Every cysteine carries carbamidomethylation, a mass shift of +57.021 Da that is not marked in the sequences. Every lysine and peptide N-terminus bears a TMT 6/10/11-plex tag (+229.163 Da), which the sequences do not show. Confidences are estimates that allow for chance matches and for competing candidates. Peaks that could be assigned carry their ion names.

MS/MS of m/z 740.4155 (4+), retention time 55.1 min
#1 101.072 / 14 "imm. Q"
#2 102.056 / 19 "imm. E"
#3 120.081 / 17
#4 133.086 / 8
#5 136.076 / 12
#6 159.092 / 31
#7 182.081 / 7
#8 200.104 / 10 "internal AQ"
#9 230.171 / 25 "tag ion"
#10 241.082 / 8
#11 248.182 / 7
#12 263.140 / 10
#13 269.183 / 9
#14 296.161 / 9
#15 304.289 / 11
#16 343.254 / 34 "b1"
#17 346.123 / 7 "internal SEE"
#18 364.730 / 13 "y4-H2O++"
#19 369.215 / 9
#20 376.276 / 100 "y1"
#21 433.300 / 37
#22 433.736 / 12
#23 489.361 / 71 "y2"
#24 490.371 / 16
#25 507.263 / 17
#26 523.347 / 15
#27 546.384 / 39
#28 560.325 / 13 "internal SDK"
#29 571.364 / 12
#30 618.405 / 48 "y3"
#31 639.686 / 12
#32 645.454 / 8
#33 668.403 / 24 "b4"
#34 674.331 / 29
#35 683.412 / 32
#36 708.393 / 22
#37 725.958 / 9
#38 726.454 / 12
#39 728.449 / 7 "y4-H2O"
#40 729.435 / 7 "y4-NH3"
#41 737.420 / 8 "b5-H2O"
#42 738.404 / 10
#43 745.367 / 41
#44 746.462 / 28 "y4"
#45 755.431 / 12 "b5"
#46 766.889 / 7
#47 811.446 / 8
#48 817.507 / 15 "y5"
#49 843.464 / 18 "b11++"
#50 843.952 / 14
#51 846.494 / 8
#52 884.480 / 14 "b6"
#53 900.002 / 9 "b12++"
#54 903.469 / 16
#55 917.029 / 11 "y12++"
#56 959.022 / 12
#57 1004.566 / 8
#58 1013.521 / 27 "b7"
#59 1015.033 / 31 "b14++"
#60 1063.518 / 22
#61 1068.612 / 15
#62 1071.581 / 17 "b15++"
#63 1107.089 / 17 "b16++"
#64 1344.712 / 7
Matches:
1. LPPMSEELSDKIDDLAQEIK	firm
Molecular formula: C122[13C]12H223N26[15N]3O42S
Monoisotopic mass: 2957.6240 Da
Precursor error: +3.0 ppm
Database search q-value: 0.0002
Neutral mass: 2957.633 Da
Residues whose order the peaks leave open: P2-M4, S9-K11

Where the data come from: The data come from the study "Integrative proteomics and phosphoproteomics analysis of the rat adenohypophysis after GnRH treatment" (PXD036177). Taxon: Rattus norvegicus. Experimental condition: material: adenohypophysis; multiplexed conditions: negative control and GnRH (gonadorelin) treated. Proteins were subjected to digestion with trypsin. Mass spectrometer Q Exactive HF, fragmentation HCD.